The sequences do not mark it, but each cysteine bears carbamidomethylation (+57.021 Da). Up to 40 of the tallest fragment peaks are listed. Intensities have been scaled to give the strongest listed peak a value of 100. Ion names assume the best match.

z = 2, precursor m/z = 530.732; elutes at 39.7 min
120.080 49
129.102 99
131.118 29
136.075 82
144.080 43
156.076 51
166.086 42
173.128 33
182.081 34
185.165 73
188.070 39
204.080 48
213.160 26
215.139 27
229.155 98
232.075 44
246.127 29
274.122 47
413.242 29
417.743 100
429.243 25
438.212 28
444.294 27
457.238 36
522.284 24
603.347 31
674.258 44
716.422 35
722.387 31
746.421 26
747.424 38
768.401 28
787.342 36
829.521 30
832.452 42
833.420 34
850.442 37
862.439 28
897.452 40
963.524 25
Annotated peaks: 156.076 y_1 +H; 674.258 y_6; 787.342 y_7 +I; 274.122 b_2 +LC; 246.127 a_2
Best candidate: LCIDCSGVH
P(correct): 0.75
Lower-ranked matches: another sequence or form, probability 0.25
Precursor neutral mass: 1059.449 Da

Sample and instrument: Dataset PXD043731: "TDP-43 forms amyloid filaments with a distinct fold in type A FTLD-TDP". The sample analysed here came from Homo sapiens. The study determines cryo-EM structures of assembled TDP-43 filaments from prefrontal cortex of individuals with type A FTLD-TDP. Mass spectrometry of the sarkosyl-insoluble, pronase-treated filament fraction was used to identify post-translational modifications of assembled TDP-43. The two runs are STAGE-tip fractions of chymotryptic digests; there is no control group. Digestion enzyme: chymotrypsin. The spectra come from Orbitrap Eclipse, and fragmentation was by HCD.